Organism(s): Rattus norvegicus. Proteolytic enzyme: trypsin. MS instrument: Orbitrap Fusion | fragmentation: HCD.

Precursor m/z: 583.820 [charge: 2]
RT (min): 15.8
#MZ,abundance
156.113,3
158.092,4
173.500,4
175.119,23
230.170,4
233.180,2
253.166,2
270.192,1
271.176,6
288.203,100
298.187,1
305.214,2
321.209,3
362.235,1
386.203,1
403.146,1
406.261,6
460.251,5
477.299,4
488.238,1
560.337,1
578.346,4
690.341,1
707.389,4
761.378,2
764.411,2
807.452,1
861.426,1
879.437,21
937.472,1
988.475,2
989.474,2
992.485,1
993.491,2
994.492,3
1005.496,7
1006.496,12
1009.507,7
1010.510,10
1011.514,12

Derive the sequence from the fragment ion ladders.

The precursor ion (m/z 583.820, charge 2+) has a neutral mass of 1165.625 Da.

Beginning at water plus a proton (19.018), read the y ions from the C-terminus:
y1 175.119: +156.101 = R
y2 288.203: +113.084 = L/I
y4 460.251: +172.048 = a gap (could be D + G, in either order)
y6 690.341: +230.090 = a gap (could be E + T, or M + V, in either order)
y7 761.378: +71.037 = A
Mass difference, last y ion to MH+: 405.25 = T with the terminal +304.21

The b ions, taken from the N-terminus, build up from a proton (1.007):
b1 406.261: +405.254 = T with the terminal +304.21
b2 477.299: +71.038 = A
b3 578.346: +101.047 = T
b4 707.389: +129.043 = E
b5 764.411: +57.022 = G
b6 879.437: +115.026 = D
The whole peptide (MH+ - H2O) lies 269.19 above the last b ion, matching a gap (could be L/I + R, in either order)

Record: peptide (+304.21)-TATEGDIR, matched; mass 1165.626 Da, calculated. These steps cannot tell L from I.

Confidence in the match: firm, 99%
Peaks accounted for:
y1 175.119
y2 288.203
y4 460.251
y6 690.341
y7 761.378
b1 406.261
b2 477.299
b3 578.346
b4 707.389
b5 764.411
b6 879.437
y1-NH3 158.092
y2-H2O 270.192
y2-NH3 271.176
y3-NH3 386.203
b3-H2O 560.337
b6-H2O 861.426
TEGD internal 403.146
cleaved tag 305.214